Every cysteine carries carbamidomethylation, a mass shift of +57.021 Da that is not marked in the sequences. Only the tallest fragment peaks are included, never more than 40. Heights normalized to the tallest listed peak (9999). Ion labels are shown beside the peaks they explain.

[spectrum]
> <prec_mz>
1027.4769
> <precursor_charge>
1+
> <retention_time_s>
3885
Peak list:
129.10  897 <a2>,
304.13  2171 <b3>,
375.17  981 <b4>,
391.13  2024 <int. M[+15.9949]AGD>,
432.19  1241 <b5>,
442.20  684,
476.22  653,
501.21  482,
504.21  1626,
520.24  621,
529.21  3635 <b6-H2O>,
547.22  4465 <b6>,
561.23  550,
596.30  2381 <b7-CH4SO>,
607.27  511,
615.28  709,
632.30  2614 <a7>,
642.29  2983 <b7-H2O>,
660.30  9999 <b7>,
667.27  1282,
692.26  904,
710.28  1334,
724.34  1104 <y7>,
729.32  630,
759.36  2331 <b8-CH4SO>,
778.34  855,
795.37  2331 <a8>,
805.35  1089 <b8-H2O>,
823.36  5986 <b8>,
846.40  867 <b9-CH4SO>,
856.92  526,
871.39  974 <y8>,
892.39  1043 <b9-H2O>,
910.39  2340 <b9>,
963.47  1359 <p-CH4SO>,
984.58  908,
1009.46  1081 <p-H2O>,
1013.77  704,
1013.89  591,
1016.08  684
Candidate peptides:
- GVM[+15.9949]AGDIYSV	near certain
PTMs: oxidation on M3; Formula: C44H70N10O16S; Theoretical neutral mass: 1026.4692 Da; Explained intensity: 79%; Bond coverage: 8 of 9; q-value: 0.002; Protein: Perilipin-2 (PLIN2, Q99541); Position in protein: 347-356; Precursor neutral mass: 1026.470 Da; Residues whose order the peaks leave open: G1-V2

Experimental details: PMA-differentiated THP-1 cells infected with BCG-GFP; lysis, immunoprecipitation with W6/32 (HLA class I), acid elution, RP-HPLC cleanup into two pooled fractions (odd/even); nanoLC-MS/MS on Orbitrap Fusion Lumos, HCD, searched with no enzyme specificity. The peptides were analyzed without enzymatic digestion. The spectra were recorded on Orbitrap Fusion Lumos.